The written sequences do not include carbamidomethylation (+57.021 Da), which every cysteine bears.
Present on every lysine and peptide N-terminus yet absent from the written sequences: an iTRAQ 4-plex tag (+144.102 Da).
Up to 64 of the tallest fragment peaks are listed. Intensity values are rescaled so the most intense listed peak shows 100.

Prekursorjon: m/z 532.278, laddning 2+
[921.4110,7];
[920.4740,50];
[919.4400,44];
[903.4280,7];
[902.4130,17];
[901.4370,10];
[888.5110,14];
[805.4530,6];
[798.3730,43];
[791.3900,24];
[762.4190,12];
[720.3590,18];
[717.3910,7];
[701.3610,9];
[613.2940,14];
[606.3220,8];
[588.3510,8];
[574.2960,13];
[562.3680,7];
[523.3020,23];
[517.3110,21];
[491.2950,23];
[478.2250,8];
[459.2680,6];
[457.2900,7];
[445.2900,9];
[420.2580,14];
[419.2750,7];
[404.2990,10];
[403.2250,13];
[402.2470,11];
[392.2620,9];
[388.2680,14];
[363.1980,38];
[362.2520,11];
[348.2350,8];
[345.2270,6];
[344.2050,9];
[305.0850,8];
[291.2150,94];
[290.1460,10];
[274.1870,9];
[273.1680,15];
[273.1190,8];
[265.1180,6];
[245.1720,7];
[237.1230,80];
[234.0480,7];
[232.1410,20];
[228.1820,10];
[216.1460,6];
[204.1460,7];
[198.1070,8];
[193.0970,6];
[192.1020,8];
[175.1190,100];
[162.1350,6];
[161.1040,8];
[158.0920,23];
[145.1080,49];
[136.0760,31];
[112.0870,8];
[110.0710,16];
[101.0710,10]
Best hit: QALEDSTR - almost certain
Modifications: only the fixed ones | Formula: C40[13C]3H74N13[15N]O17 | Calculated mass: 1062.5427 Da | Intensity explained: 29% | Cleavages seen: 6 of 7
Explained peaks: 101.0710 imm. Q, 112.0870 imm. R-NH3, 145.1080 whole tag, 158.0920 y1-NH3, 175.1190 y1, 245.1720 a1, 273.1680 b1, 344.2050 b2, 363.1980 y3, 457.2900 b3, 478.2250 y4, 701.3610 b5, 720.3590 y6, 791.3900 y7

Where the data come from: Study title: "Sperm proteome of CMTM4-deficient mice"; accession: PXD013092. The sample comes from Mus musculus. The sample: material: sperm; itraq mix: Cmtm4 knockout and wild type. Cleavage enzyme: trypsin. Instrument for these spectra: Q Exactive.